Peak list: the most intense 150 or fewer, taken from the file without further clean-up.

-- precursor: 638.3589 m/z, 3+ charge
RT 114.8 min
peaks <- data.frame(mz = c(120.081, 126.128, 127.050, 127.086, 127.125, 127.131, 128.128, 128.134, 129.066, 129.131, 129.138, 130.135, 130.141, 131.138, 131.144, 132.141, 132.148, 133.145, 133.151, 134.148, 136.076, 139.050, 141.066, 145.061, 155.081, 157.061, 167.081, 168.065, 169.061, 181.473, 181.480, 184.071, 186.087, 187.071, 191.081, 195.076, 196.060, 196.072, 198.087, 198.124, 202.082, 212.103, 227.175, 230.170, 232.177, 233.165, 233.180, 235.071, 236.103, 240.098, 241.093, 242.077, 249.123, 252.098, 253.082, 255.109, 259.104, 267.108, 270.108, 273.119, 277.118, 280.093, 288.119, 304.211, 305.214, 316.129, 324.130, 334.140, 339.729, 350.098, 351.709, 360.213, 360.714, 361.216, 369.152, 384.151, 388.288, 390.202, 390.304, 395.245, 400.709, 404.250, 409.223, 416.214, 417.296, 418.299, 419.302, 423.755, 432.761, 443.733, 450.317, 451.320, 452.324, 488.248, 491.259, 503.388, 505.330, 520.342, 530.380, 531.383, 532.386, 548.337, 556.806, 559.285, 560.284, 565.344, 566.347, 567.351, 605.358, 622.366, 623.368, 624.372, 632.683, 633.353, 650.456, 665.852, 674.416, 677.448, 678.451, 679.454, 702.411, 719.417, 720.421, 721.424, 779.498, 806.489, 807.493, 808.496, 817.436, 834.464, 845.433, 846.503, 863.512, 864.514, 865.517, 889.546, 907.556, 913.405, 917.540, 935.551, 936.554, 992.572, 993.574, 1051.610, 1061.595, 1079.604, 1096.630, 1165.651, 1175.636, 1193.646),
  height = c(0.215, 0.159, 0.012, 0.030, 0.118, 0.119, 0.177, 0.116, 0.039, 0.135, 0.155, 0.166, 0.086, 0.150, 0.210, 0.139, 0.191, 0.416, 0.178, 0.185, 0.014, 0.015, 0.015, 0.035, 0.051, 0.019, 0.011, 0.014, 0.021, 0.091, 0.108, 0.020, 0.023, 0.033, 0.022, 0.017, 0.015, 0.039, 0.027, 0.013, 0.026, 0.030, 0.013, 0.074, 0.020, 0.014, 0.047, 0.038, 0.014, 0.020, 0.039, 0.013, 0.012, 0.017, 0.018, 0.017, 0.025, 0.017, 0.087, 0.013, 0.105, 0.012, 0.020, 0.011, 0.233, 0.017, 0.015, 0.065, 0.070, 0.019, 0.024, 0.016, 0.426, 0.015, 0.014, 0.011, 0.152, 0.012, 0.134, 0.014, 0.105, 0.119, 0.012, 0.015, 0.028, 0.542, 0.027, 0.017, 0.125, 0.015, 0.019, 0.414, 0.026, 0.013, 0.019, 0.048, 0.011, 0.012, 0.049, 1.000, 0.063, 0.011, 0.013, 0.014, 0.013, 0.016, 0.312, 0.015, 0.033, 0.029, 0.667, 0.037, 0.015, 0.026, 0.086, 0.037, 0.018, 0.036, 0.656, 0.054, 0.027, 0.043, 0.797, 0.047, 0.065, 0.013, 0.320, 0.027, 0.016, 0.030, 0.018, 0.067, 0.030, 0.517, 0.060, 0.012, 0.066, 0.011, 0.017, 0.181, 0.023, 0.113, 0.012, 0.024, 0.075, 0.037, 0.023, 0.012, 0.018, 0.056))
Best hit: (tmtpro)-LLFEGAGSNPGDK(tmtpro)
Conf.: 0.99
Runners-up: none in contention
Modified residues: a TMTpro tag on the N-terminus and a TMTpro tag on K13; Calculated mass: 1912.0551 Da; Mass error: -0.1 ppm; Explained intensity: 85%; Backbone bonds with an ion: 12 of 12; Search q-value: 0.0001; Precursor neutral mass: 1912.055 Da
Identified fragments: 120.081 (immonium F); 126.128 (tag reporter); 127.050 (int GS-H2O); 127.086 (int PG-CO); 127.125 (tag reporter); 127.131 (tag reporter); 128.128 (tag reporter); 128.134 (tag reporter); 129.066 (int GA); 129.131 (tag reporter); 129.138 (tag reporter); 130.135 (tag reporter); 130.141 (tag reporter); 131.138 (tag reporter); 131.144 (tag reporter); 132.141 (tag reporter); 132.148 (tag reporter); 133.145 (tag reporter); 133.151 (tag reporter); 134.148 (tag reporter); 145.061 (int GS); 155.081 (int PG); 169.061 (int EG-H2O); 184.071 (int SN-H2O); 186.087 (int GAG); 187.071 (int EG); 202.082 (int SN); 212.103 (int NP); 241.093 (int GSN-H2O); 249.123 (int FE-CO); 259.104 (int GSN); 270.108 (int PGD); 273.119 (int GAGS); 277.118 (int FE); 305.214 (intact tag); 316.129 (int FEG-H2O); 334.140 (int FEG); 351.709 (y4-H2O++); 360.714 (y4++); 361.216 (y4++ isotope); 384.151 (int NPGD); 390.202 (int LFE); 390.304 (a1); 409.223 (y5-NH3++); 418.299 (b1); 419.302 (b1 isotope); 451.320 (y1); 452.324 (y1 isotope); 503.388 (a2); 531.383 (b2); 532.386 (b2 isotope); 548.337 (y2-H2O); 566.347 (y2); 567.351 (y2 isotope); 605.358 (y3-H2O); 623.368 (y3); 624.372 (y3 isotope); 632.683 (precursor-NH3+++); 650.456 (a3); 678.451 (b3); 679.454 (b3 isotope); 702.411 (y4-H2O); 720.421 (y4); 721.424 (y4 isotope); 779.498 (a4); 807.493 (b4); 808.496 (b4 isotope); 817.436 (y5-NH3); 834.464 (y5); 846.503 (b5-H2O); 864.514 (b5); 865.517 (b5 isotope); 907.556 (a6); 917.540 (b6-H2O); 935.551 (b6); 936.554 (b6 isotope); 992.572 (b7); 993.574 (b7 isotope); 1051.610 (a8); 1061.595 (b8-H2O); 1079.604 (b8); 1165.651 (a9); 1175.636 (b9-H2O); 1193.646 (b9)

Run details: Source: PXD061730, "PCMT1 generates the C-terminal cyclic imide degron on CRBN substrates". Organisms in this study: Homo sapiens and Mus musculus. Sample details: run type: fraction series; material: hippocampus; tmt channels: wild type and Crbn knockout mice (4 each); fraction: 14. The protease here was trypsin. Acquisition: HCD on Orbitrap Eclipse.